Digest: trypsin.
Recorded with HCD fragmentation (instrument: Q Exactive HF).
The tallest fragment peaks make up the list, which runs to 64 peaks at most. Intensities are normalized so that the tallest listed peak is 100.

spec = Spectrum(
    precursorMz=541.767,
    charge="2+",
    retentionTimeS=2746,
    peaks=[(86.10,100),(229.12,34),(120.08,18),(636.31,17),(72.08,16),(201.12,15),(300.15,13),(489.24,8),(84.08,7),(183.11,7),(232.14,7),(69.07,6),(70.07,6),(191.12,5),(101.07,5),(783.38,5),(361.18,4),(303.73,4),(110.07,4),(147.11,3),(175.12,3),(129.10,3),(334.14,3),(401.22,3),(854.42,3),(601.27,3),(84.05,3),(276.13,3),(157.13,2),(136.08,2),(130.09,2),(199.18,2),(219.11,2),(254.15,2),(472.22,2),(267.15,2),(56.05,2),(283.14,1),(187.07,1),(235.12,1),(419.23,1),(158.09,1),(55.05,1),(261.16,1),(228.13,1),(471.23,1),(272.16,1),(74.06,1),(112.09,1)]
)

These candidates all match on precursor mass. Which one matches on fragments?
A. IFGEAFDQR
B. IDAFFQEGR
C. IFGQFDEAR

The peptide is IDAFFQEGR (B). Count the b and y ions that match: 4 for A, 9 for B and 2 for C.

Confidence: 99%
Peaks accounted for: 84.05 (immonium E-H2O); 86.10 (immonium L/I); 101.07 (immonium Q); 112.09 (immonium R-NH3); 120.08 (immonium F); 158.09 (y1-NH3); 175.12 (y1); 187.07 (int DA); 191.12 (int AF-CO); 201.12 (a2); 219.11 (int AF); 229.12 (b2); 232.14 (y2); 272.16 (a3); 276.13 (int FQ); 300.15 (b3); 334.14 (int DAF); 361.18 (y3); 471.23 (y4-H2O); 472.22 (y4-NH3); 489.24 (y4); 636.31 (y5); 783.38 (y6); 854.42 (y7)